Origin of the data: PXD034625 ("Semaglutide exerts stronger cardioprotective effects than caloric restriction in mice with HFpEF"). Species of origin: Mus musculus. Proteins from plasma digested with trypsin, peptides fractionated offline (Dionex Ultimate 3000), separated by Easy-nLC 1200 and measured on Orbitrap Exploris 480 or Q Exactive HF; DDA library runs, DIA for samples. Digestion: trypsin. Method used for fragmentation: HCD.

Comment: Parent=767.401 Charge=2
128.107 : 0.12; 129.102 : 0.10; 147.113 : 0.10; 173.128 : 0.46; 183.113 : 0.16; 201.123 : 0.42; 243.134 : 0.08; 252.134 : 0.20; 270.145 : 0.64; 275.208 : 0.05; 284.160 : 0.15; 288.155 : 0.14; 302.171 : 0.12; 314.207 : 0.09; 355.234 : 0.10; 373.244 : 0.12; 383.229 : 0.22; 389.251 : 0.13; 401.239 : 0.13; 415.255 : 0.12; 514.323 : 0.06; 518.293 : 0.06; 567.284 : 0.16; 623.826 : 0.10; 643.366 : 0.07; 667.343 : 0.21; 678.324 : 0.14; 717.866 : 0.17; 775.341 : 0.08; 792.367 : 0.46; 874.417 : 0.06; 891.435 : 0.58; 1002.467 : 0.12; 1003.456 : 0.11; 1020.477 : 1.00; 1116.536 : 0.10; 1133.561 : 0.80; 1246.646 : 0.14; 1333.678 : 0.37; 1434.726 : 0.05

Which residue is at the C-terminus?
Residue: lysine (K).

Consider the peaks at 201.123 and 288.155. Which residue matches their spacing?
The spacing of 87.032 matches serine (S), whose residue mass is 87.032.

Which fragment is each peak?
y1 = 147.113, y2 = 275.208, y3 = 389.251, y4 = 518.293, y5 = 678.324, y6 = 792.367, y7 = 891.435, y8 = 1020.477, y9 = 1133.561, y9++ = 567.284, y10 = 1246.646, y10++ = 623.826, y11 = 1333.678, y11++ = 667.343, y12 = 1434.726, y12++ = 717.866, b2 = 201.123, b3 = 288.155, b4 = 401.239, b5 = 514.323, b6 = 643.366, y1-H2O = 129.102, y6-NH3 = 775.341, y8-H2O = 1002.467, y8-NH3 = 1003.456, y9-NH3 = 1116.536, b2-H2O = 183.113, b3-H2O = 270.145, b4-H2O = 383.229, a2 = 173.128, a4 = 373.244, internal-LE = 243.134, internal-TSL-H2O = 284.160, internal-TSL = 302.171, internal-SLL = 314.207, internal-TSLL = 415.255

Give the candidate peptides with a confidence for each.
VTSLLEVNC(cam)ENKK
Certainty: 0.99
Other candidates: none